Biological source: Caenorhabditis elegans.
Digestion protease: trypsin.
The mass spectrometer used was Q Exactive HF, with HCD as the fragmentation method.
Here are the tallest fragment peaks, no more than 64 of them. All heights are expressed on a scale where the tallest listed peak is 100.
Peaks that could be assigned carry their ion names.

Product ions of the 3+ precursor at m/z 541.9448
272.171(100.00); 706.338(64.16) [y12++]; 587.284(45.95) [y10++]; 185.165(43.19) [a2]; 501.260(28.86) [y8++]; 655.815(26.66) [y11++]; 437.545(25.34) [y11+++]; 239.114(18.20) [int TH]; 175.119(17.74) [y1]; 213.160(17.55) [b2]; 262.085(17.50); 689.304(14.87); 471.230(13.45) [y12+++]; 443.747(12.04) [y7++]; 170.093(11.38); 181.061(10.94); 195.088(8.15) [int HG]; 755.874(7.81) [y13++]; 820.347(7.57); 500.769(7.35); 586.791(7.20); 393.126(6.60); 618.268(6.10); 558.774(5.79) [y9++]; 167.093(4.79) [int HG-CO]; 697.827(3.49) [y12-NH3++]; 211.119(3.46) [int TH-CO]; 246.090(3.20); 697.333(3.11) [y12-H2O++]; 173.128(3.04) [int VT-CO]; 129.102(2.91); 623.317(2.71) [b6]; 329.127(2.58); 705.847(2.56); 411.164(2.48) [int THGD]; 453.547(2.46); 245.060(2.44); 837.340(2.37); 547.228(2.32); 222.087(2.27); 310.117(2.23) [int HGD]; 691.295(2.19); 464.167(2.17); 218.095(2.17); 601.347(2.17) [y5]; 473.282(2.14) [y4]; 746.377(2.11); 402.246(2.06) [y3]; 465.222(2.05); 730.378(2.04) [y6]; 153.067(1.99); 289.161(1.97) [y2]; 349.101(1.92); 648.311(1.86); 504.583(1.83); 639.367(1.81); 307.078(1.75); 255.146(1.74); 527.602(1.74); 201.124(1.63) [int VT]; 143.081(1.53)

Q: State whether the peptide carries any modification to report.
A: Yes, specifically deamidation on N7.

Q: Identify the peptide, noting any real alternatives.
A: LVTHGDN(+0.98)REQALNR
P(correct): 99%